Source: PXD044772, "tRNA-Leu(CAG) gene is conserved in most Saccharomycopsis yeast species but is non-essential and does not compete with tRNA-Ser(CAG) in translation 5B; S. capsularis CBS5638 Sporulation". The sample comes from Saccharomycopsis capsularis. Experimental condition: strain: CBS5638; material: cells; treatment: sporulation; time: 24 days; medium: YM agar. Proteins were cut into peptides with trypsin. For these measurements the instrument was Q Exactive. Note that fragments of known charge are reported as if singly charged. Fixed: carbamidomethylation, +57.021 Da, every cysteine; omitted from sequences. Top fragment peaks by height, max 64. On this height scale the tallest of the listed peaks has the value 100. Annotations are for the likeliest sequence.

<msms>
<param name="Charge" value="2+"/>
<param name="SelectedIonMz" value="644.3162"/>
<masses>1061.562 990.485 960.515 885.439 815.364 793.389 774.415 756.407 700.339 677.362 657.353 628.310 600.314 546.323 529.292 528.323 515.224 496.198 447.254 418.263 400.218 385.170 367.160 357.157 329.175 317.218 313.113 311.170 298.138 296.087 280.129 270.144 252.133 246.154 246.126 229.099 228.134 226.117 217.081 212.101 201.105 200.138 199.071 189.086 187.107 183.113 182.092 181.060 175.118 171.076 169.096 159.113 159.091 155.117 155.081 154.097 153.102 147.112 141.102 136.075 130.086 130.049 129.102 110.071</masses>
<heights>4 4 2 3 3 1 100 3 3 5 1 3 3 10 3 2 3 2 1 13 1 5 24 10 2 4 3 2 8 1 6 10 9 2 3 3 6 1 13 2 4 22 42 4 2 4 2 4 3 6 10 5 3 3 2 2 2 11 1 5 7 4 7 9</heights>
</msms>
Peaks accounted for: 147.112 y1; 317.218 y3; 418.263 y4; 546.323 y5; 677.362 y6; 774.415 y7; 990.485 y9; 199.071 b2; 298.138 b3; 385.170 b4; 129.102 y1-H2O; 130.086 y1-NH3; 529.292 y5-NH3; 756.407 y7-H2O; 885.439 y8-H2O; 181.060 b2-H2O; 280.129 b3-H2O; 367.160 b4-H2O; 496.198 b5-H2O; 171.076 a2; 270.144 a3; 159.113 int. SV-CO; 169.096 int. SV-H2O; 187.107 int. SV; 189.086 int. SE-CO; 201.105 int. PM-CO; 217.081 int. SE; 229.099 int. PM; 357.157 int. PMQ; 400.218 int. QTGL; 515.224 int. PMQTG; 628.310 int. PMQTGL
Peptide call: [Gln->pyro-Glu]-QSVSEPMQTGLK - 99%
Monoisotopic mass: 1286.6177 Da | Intensity explained: 75% | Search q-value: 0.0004 | From protein: ATP synthase subunit alpha (DASC09_000490, A0AAV5QDC8) | Residues: 180-191 | Neutral mass: 1286.618 Da | Order not shown by the fragments: Q1-S2, G10-L11